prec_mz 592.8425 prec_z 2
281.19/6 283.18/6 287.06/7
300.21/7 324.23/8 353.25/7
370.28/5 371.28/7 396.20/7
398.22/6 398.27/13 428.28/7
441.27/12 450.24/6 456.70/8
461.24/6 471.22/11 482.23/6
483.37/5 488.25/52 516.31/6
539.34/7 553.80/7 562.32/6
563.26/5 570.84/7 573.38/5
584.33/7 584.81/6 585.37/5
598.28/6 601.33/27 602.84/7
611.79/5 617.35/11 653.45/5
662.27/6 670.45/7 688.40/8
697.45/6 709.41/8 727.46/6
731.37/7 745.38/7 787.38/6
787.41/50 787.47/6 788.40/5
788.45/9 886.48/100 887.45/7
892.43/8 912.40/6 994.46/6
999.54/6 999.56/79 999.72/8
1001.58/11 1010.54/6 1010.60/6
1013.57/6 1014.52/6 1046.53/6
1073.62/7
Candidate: [Carbamidomethyl]-KLVWIPSER, fair, 80%; alternatively K[Carbamidomethyl]LVWIPSER, speculative, 5%
Same sequence; the site is what is uncertain.
Organism: Homo sapiens
Peak assignments (top candidate): y7 = 886.48; y8 = 999.56; y4 = 488.25; y6 = 787.41; y5 = 601.33; b3 = 398.27; b7^2 = 441.27; y4-17 = 471.22; precursor-17^2 = 584.33; b5 = 697.45; a3 = 370.28

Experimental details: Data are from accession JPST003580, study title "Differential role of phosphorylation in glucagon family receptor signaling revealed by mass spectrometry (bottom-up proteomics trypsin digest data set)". Sample organism: Homo sapiens. Recorded for this sample: strain: FreeStyle 293-F; material: cells; treatment: glucagon (1-29); dose: 1 µM; time: 10 min. Enzyme used for proteolysis: trypsin.